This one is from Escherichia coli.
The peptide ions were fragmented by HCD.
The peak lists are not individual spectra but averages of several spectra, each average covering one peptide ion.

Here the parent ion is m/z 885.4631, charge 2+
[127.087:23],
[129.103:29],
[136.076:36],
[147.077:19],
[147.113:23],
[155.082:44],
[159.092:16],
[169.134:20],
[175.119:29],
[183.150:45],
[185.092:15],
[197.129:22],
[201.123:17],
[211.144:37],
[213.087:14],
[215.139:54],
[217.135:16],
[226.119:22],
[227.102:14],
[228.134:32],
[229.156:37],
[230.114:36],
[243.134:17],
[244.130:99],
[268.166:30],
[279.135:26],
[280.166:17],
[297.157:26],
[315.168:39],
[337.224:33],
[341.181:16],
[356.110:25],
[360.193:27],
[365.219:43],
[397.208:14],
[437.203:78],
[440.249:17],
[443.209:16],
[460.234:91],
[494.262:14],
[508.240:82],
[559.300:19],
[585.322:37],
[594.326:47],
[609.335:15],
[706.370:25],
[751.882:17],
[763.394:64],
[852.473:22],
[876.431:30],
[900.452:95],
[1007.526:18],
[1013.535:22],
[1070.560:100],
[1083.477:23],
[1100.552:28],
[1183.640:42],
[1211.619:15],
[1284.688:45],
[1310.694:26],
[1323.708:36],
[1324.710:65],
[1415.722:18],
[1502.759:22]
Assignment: GPLSMTLGIHGFVPMGR (99%)
PTMs: none; Formula: C79H128N22O20S2; Monoisotopic mass: 1768.9117 Da; Explained intensity: 37%; Source protein: Thiamine-monophosphate kinase (thiL, P0AGG0); Position in protein: 126-142; Organism: Escherichia coli; Residues whose order the peaks leave open: G1-P2, P14-G16
Ion assignments:
  127.087 a2
  155.082 b2
  175.119 y1
  268.166 b3
  443.209 y4-17
  460.234 y4
  559.300 y5
  706.370 y6
  751.882 y14(2+)
  763.394 y7
  852.473 b9-18
  900.452 y8
  1007.526 b10
  1013.535 y9
  1070.560 y10
  1183.640 y11
  1211.619 b12
  1284.688 y12
  1310.694 b13
  1415.722 y13
  1502.759 y14